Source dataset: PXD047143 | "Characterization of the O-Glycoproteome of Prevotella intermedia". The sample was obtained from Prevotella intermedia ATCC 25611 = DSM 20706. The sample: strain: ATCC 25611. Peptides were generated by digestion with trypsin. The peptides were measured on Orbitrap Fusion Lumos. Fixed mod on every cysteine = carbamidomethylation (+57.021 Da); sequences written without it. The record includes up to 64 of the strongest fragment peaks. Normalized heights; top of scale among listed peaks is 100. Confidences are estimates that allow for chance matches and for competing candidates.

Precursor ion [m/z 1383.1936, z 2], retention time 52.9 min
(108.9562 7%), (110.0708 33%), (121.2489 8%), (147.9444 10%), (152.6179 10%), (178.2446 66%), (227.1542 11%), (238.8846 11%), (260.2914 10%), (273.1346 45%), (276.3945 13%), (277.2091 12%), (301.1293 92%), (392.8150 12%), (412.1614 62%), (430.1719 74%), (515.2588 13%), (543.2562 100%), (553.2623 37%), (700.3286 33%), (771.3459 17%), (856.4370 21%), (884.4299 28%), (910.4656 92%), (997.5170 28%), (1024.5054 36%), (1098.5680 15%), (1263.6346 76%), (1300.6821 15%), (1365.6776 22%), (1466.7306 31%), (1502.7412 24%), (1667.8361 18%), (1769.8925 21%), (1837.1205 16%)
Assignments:
553.2623  y(5)
700.3286  y(6) +F
910.4656  y(8) +PL
1024.5054  y(9) +N
1263.6346  y(12) +PAA
1667.8361  y(16)
301.1293  b(2) +HY
430.1719  b(3) +E
543.2562  b(4) +L
771.3459  b(6) +PM
884.4299  b(7) +L
997.5170  b(8) +L
1098.5680  b(9) +T
1502.7412  b(13)
412.1614  b(3)-H2O
273.1346  a(2)
515.2588  a(4)
856.4370  a(7)
110.0708  imm H
Sequence: HYELPMLLTTTTTPAANPLFGGYEK, probability 99%
Elemental formula: C127H193N29O38S
Backbone bonds with an ion: 12 of 24